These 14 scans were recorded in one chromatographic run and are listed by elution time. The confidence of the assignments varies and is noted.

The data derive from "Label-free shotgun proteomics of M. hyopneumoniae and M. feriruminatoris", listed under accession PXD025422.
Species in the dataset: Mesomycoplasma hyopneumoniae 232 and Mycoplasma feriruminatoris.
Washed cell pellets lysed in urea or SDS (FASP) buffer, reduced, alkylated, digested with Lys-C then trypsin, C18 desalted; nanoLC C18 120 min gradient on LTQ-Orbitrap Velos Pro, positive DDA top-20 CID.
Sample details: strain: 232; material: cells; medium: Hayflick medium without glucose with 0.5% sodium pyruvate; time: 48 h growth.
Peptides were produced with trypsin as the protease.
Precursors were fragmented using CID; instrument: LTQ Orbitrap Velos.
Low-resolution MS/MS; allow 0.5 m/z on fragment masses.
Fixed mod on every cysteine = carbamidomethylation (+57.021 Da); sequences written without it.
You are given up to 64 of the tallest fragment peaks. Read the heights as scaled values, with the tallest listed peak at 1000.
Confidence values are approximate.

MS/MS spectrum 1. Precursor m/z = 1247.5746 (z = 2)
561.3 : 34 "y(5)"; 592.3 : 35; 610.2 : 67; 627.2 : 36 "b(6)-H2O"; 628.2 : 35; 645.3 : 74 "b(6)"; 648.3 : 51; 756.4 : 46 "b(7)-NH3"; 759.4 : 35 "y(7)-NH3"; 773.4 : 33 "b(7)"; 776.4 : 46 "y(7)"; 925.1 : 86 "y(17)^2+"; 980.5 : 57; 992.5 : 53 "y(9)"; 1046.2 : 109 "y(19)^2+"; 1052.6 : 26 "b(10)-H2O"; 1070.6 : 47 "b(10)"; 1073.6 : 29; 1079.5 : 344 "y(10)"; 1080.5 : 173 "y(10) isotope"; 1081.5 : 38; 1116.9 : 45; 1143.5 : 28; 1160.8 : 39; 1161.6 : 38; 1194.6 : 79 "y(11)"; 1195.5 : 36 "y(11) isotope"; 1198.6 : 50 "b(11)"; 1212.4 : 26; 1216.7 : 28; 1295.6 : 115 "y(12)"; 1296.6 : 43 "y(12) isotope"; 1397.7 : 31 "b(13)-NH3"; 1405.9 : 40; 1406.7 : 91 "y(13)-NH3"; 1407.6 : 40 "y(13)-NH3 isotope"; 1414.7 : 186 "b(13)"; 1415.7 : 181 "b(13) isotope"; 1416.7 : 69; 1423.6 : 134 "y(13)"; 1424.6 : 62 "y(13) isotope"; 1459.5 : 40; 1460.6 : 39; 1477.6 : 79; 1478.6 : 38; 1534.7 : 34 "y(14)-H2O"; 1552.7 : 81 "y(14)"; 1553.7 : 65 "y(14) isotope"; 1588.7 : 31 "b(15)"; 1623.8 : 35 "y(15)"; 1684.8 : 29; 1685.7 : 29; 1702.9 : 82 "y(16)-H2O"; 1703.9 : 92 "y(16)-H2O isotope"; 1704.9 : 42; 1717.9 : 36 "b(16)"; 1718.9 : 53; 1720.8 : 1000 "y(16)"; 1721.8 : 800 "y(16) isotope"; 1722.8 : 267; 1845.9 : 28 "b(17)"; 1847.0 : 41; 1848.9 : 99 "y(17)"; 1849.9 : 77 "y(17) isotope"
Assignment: ATTENQKPAEQTDSSEQSSTEPK isolated at M+1 (prob. 99%)
PTMs: none
Intensity explained: 78%
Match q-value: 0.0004
Observed mass: 2493.135 Da (M+1 peak)

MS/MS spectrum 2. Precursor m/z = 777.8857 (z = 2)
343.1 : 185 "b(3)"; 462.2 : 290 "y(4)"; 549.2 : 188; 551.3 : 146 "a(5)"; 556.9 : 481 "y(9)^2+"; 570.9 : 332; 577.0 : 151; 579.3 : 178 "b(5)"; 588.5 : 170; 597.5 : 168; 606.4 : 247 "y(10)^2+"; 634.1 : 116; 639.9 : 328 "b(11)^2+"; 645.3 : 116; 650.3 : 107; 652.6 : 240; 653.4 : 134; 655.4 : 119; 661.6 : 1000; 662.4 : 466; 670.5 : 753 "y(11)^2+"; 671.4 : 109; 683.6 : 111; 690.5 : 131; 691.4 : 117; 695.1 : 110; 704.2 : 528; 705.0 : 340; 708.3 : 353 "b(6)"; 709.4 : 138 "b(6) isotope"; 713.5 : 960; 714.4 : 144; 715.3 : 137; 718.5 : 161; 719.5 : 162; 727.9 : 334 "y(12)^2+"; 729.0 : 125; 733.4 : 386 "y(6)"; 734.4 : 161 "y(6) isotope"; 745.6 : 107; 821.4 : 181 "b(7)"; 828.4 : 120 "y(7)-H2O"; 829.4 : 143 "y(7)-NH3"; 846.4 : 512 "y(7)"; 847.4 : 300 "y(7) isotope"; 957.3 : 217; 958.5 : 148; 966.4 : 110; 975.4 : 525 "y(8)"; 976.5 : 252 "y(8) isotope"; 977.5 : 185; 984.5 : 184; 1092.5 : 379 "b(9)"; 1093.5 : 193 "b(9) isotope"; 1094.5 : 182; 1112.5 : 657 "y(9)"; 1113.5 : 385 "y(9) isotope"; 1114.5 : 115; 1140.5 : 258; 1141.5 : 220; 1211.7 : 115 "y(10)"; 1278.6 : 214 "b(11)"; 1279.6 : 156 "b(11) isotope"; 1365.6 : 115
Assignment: VDQVHEIRDGEEK isolated at M+1 (prob. 99%)
PTMs: none
Intensity explained: 49%
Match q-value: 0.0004
Observed mass: 1553.757 Da (M+1 peak)

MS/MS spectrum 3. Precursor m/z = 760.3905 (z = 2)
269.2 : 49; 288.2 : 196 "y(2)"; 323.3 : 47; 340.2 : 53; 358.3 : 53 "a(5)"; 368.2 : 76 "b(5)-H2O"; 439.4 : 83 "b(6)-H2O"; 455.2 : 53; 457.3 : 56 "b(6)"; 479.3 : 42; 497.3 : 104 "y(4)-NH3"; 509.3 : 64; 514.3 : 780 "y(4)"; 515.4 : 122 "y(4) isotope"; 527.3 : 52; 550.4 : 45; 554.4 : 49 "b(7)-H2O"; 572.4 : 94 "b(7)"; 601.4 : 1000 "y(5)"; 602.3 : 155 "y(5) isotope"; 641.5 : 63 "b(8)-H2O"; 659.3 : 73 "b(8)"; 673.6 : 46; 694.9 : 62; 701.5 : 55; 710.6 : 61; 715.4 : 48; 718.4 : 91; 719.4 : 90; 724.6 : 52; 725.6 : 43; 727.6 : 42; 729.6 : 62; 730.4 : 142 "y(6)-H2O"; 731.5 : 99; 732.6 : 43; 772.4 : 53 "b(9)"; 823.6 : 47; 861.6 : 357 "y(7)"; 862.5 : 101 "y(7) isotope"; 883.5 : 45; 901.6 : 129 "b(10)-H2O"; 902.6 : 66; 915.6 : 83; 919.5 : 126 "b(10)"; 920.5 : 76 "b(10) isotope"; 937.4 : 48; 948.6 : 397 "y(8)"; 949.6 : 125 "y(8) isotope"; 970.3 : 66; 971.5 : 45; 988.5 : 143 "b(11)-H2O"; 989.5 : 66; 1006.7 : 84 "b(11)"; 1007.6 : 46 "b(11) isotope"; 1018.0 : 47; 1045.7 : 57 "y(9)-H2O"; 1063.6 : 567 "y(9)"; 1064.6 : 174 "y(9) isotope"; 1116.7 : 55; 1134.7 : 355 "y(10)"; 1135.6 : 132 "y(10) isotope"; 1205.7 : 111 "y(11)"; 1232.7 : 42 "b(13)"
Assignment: VGASAAN[+0.9840]SIFSPEIR (prob. 99%)
PTMs: deamidation on N7
Intensity explained: 78%
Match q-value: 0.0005
Observed mass: 1518.766 Da

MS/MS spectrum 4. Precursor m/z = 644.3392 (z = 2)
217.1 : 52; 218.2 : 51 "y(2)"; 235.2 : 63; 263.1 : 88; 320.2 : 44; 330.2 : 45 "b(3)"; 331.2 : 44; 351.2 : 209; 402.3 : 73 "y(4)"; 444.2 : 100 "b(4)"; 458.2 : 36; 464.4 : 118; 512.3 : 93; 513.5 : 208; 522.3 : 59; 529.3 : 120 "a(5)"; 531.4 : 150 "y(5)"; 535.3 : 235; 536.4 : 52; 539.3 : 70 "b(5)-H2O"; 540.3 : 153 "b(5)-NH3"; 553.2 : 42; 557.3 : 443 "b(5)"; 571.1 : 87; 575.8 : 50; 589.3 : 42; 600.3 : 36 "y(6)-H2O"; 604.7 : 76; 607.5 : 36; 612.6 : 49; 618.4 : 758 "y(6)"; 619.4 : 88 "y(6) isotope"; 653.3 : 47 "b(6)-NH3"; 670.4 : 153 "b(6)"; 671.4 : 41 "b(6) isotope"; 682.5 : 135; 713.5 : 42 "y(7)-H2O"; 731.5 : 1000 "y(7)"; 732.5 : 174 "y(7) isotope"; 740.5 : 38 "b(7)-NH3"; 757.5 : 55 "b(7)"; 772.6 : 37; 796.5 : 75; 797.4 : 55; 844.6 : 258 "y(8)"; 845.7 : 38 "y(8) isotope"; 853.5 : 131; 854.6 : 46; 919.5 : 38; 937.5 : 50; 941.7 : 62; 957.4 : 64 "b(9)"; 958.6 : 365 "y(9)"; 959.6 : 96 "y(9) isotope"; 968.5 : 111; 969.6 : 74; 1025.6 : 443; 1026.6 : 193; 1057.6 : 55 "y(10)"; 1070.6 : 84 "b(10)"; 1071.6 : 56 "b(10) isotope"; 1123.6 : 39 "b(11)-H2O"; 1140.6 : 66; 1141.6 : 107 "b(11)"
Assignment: N[+0.9840]DVNLISEAIAK (prob. 98%)
PTMs: deamidation on N1
Intensity explained: 60%
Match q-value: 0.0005
Observed mass: 1286.664 Da

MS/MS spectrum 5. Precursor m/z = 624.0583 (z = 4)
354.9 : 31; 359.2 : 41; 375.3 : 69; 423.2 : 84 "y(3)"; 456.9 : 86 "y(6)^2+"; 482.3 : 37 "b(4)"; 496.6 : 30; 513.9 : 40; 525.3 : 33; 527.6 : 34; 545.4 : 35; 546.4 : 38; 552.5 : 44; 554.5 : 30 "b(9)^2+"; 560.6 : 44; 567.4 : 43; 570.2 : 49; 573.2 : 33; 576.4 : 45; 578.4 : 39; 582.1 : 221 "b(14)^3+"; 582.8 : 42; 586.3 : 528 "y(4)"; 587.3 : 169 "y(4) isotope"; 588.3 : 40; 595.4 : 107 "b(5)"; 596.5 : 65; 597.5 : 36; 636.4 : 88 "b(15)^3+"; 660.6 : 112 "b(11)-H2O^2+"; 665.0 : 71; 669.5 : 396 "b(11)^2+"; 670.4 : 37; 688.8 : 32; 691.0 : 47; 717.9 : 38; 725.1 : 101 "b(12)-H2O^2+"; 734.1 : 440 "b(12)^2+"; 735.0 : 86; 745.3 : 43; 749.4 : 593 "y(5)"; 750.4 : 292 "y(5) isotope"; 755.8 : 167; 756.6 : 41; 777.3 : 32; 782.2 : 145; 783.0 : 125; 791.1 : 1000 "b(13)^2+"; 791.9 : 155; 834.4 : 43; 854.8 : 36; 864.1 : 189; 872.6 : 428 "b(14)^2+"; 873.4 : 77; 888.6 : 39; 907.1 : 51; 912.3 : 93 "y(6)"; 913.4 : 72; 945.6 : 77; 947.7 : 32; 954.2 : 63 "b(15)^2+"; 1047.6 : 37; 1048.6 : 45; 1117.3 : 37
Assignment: ERPVIIFHDTEENYYYYIK isolated at M+1 (prob. 95%)
PTMs: none
Intensity explained: 65%
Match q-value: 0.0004
Observed mass: 2492.204 Da (M+1 peak)

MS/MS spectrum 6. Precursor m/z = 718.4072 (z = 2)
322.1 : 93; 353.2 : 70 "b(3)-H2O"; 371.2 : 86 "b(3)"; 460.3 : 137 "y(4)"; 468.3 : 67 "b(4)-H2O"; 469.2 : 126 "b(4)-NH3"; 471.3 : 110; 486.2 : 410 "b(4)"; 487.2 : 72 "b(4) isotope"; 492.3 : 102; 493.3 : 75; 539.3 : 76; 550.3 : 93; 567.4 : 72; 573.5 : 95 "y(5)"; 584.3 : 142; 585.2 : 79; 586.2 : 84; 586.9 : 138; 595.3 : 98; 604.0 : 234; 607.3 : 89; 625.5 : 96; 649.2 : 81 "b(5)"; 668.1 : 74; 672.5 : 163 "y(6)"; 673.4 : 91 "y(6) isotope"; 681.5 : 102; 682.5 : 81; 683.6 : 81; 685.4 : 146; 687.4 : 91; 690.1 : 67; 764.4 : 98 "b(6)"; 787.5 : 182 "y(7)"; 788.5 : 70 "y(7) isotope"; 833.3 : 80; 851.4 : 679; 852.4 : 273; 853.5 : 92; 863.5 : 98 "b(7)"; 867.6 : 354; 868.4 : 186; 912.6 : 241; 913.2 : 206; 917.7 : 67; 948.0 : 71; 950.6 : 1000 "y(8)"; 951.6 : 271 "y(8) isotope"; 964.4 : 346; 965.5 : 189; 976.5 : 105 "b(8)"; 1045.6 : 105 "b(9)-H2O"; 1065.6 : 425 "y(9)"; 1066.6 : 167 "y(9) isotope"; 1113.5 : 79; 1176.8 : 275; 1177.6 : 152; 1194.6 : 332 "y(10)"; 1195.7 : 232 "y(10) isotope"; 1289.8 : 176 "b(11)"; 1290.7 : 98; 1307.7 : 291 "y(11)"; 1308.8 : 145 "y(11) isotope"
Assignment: KLEN[+0.9840]YDVISLIK (prob. 99%)
PTMs: deamidation on N4
Intensity explained: 48%
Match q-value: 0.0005
Observed mass: 1434.800 Da

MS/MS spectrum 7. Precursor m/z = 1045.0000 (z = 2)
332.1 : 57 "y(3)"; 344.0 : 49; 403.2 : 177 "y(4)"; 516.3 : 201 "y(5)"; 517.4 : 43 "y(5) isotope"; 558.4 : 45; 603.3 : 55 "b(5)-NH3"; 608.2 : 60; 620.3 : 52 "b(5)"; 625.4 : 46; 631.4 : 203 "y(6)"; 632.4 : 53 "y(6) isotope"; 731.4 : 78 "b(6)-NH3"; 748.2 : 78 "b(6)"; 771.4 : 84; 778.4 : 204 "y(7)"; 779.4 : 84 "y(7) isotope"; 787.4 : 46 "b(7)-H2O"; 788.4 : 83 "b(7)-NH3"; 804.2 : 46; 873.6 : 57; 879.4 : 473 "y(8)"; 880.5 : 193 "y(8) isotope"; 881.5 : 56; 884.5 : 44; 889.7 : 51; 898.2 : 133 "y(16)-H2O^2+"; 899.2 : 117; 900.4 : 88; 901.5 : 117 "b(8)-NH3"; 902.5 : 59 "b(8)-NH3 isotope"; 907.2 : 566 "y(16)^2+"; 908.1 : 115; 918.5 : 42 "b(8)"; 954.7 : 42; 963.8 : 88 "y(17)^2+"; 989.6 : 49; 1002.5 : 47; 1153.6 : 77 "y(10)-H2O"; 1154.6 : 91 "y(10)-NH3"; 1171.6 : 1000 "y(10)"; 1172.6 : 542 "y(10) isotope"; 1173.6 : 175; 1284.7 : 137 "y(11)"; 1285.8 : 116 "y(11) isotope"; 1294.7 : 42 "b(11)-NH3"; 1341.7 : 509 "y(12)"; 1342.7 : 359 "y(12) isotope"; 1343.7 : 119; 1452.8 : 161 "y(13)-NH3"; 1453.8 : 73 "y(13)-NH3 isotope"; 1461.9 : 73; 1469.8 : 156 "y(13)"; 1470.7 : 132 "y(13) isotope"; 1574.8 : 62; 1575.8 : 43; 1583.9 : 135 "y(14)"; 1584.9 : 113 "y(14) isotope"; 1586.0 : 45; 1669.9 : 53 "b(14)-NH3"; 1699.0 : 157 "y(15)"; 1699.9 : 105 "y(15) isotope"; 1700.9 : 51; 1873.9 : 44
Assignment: YINN[+0.9840]NQGIEYTFDIANAK (prob. 40%); or YIN[+0.9840]NNQGIEYTFDIANAK (prob. 30%); or YINNN[+0.9840]QGIEYTFDIANAK (prob. 25%)
Observed mass: 2087.985 Da

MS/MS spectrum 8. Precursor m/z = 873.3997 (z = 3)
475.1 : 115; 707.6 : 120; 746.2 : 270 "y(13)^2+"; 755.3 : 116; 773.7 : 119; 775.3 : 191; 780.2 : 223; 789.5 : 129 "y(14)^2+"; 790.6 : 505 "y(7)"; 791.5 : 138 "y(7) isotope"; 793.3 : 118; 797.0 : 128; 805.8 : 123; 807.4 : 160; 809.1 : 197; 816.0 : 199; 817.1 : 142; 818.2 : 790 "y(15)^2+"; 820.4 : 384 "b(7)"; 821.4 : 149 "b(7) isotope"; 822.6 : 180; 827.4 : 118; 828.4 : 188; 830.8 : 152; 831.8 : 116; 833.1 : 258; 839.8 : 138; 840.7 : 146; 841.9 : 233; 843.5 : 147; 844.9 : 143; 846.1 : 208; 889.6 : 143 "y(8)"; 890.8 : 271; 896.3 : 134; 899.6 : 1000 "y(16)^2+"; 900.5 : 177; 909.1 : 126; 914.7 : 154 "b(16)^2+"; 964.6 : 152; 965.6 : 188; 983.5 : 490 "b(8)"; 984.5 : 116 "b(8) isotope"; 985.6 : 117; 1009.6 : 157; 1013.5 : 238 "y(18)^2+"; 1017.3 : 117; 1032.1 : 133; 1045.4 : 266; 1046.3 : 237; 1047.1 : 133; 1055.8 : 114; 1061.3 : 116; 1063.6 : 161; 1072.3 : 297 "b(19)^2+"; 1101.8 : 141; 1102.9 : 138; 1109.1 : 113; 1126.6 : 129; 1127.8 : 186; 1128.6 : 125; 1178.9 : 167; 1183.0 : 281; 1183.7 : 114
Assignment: FESEVDIYGSNENDEVDSLLTNK isolated at M+1 (prob. 85%)
PTMs: none
Intensity explained: 38%
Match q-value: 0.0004
Observed mass: 2617.177 Da (M+1 peak)

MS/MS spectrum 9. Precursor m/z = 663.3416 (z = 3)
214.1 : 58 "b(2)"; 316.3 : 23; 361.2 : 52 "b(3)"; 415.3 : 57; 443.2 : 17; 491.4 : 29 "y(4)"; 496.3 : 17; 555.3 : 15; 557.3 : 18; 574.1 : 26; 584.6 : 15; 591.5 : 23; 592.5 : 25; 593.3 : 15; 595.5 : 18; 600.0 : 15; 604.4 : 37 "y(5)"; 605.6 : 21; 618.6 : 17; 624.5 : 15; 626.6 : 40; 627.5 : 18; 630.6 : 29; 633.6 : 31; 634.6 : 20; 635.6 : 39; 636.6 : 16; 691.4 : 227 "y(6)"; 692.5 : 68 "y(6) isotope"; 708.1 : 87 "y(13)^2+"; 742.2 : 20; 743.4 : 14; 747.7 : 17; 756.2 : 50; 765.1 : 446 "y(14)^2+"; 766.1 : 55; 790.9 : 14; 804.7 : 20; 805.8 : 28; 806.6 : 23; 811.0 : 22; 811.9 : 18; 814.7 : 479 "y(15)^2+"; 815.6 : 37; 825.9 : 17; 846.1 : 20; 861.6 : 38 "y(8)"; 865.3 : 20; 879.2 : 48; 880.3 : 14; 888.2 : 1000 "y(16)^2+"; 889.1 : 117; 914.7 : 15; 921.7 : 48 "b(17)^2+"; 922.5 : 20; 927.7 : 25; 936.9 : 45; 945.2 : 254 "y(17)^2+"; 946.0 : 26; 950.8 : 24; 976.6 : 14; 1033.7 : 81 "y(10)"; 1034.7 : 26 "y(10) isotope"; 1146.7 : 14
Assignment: VNFVNMHIGN[+0.9840]GISLCAIK (prob. 98%)
PTMs: deamidation on N10
Intensity explained: 70%
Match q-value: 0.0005
Observed mass: 1987.003 Da

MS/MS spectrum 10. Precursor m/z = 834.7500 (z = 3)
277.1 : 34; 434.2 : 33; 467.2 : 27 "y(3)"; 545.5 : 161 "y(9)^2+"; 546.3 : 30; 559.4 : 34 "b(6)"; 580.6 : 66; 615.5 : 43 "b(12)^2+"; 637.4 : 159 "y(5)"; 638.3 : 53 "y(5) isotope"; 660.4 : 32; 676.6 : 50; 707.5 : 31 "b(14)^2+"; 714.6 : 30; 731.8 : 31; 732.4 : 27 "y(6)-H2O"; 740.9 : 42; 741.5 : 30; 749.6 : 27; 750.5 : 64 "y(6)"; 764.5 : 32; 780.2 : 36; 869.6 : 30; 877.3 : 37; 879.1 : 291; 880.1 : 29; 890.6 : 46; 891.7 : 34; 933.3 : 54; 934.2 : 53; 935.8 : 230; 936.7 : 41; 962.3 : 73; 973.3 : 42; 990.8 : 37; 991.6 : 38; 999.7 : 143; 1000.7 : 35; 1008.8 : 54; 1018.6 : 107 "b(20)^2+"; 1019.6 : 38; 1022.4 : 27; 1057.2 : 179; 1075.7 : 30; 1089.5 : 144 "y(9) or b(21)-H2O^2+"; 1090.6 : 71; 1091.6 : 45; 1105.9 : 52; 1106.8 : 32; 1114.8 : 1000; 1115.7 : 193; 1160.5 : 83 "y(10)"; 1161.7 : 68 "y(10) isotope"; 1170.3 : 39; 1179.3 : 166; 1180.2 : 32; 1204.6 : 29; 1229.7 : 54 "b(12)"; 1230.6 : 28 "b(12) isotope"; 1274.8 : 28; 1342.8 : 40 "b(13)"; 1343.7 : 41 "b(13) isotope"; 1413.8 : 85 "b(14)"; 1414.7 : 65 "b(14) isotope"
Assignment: GVMTAVDNVN[+0.9840]NIIAPEIIGLCCK (prob. 35%); or GVMTAVDNVNN[+0.9840]IIAPEIIGLCCK (prob. 35%); or GVMTAVDN[+0.9840]VNNIIAPEIIGLCCK (prob. 15%)
Observed mass: 2501.228 Da

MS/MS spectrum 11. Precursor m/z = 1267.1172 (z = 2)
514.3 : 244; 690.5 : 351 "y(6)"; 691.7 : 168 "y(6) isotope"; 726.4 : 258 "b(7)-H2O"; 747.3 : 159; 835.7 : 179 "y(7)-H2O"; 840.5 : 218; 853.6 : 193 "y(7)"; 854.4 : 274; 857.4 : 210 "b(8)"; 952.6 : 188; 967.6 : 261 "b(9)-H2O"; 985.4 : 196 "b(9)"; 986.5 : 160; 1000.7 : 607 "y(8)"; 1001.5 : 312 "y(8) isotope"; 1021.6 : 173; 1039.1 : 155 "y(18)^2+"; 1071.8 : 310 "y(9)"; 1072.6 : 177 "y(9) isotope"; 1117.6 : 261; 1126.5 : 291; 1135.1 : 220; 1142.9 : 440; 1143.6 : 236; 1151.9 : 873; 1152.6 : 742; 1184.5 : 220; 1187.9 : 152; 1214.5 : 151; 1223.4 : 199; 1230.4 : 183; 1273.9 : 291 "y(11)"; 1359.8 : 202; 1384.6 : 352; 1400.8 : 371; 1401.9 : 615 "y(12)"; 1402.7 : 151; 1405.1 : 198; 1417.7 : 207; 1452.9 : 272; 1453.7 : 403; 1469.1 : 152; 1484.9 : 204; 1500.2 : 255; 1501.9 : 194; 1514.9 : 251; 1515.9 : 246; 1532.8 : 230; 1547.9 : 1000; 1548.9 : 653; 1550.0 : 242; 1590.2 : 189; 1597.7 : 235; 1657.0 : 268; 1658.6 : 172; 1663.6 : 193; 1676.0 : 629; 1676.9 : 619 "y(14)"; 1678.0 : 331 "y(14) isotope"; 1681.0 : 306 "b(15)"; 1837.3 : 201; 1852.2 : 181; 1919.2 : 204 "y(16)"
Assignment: ETPESAEIQFQSN[+0.9840]AFYGTMLLR (prob. 65%); or ETPESAEIQFQSNAFYGTMLLR isolated at M+1 (prob. 20%)
Observed mass: 2532.220 Da

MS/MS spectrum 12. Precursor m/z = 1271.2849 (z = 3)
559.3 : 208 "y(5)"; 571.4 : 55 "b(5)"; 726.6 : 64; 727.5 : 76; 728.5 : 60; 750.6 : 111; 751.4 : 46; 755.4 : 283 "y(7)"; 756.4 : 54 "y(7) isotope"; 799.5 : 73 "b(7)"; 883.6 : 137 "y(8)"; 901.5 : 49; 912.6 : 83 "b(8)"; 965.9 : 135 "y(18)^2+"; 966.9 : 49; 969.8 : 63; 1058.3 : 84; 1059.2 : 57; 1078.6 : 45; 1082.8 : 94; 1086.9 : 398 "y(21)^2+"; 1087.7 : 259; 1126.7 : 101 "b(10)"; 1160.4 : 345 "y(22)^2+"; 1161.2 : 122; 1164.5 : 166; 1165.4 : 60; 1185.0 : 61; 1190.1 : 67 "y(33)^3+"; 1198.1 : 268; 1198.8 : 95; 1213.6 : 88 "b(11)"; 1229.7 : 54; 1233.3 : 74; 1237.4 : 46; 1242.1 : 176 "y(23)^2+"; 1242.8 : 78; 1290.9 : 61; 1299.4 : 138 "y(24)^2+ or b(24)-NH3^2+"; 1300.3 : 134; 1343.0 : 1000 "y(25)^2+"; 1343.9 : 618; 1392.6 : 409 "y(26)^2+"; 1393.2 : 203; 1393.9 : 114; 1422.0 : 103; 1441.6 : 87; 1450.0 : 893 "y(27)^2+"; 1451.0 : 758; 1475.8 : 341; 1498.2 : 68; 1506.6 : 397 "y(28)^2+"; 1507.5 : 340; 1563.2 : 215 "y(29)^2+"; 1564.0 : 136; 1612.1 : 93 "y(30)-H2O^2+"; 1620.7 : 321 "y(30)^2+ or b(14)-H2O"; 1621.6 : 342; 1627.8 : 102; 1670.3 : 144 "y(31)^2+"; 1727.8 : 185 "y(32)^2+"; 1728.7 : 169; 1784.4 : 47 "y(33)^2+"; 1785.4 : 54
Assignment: DQLDVDLLDVSDYFGGQSETITSN[+0.9840]SQVKPVPASER isolated at M+1 (prob. 60%); or DQLDVDLLDVSDYFGGQSETITSNSQ[+0.9840]VKPVPASER isolated at M+1 (prob. 20%); or DQLDVDLLDVSDYFGGQ[+0.9840]SETITSNSQVKPVPASER isolated at M+1 (prob. 10%)
Observed mass: 3810.833 Da (M+1 peak)

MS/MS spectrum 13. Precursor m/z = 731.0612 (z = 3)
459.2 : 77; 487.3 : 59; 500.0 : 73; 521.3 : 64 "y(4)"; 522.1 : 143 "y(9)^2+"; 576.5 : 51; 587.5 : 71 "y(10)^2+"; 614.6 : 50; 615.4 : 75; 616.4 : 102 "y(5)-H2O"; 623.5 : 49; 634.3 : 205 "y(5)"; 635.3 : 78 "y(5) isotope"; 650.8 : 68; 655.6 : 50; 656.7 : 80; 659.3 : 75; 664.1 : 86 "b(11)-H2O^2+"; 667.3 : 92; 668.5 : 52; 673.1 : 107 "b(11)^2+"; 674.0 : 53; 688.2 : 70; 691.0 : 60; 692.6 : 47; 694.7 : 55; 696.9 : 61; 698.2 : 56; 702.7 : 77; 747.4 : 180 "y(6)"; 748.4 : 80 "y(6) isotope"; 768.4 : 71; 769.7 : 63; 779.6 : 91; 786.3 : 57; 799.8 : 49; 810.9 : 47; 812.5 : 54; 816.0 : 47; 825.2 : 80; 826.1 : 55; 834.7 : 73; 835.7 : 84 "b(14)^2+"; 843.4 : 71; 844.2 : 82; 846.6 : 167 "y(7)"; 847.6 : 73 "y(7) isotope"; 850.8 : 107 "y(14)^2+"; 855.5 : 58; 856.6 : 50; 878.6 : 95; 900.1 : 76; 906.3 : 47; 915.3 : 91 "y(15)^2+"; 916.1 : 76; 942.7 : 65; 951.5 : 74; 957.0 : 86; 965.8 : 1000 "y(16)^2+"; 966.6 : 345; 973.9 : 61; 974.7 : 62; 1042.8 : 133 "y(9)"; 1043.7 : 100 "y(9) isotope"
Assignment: FLTEEIFHMPVVIINYPK isolated at M+1 (prob. 99%)
PTMs: none
Intensity explained: 47%
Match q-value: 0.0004
Observed mass: 2190.162 Da (M+1 peak)

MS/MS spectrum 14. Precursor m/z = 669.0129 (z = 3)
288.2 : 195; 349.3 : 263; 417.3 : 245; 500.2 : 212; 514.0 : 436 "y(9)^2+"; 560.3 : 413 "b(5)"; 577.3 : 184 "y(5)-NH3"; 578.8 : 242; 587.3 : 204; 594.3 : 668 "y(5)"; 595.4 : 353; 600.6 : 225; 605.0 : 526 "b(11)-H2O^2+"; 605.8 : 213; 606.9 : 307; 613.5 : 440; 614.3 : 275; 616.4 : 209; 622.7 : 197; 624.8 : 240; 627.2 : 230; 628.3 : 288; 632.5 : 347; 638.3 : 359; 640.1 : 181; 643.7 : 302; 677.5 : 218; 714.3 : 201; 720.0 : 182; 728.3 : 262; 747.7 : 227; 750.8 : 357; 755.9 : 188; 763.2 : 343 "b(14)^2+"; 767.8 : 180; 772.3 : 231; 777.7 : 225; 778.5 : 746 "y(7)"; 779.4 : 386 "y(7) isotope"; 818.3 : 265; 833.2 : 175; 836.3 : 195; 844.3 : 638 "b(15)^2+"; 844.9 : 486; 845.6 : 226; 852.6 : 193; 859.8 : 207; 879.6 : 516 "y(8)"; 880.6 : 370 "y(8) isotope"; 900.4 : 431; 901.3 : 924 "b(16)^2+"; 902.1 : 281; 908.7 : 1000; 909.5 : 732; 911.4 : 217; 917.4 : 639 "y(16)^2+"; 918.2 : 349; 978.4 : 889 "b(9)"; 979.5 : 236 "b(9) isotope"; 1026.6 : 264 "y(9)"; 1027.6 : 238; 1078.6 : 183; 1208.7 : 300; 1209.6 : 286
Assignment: AVEMESFALFTIANYLGK isolated at M+1 (prob. 90%)
PTMs: none
Intensity explained: 38%
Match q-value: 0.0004
Observed mass: 2004.017 Da (M+1 peak)